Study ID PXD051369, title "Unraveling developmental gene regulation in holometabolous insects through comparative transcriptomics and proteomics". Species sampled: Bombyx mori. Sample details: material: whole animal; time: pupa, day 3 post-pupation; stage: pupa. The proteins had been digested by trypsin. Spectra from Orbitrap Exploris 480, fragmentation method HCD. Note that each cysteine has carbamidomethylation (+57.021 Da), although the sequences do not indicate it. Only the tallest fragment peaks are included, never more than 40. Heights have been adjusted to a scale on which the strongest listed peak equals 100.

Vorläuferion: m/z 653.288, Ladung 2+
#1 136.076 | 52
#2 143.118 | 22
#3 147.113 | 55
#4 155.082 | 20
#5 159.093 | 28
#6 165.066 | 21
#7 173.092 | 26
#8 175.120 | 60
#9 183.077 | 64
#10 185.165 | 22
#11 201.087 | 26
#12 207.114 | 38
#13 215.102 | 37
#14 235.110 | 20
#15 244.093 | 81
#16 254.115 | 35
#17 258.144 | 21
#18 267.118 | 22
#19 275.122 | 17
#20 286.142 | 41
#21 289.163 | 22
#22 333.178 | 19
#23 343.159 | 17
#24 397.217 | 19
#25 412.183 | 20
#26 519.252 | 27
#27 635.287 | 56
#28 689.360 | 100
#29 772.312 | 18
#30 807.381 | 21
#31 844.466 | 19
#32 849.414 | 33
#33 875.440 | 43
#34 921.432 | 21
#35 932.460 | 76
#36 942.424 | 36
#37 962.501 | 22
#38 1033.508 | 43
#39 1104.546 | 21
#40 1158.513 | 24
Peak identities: {"147.113": "y1", "772.312": "y6", "942.424": "y8", "1158.513": "y10", "235.110": "b2", "207.114": "a2", "136.076": "imm. Y"}
Best candidate: FSEGLDMEYSK
Confidence: very strong
Formula: C57H84N12O21S | Calculated mass: 1304.5595 Da | Matched intensity: 18% | Observed mass: 1304.561 Da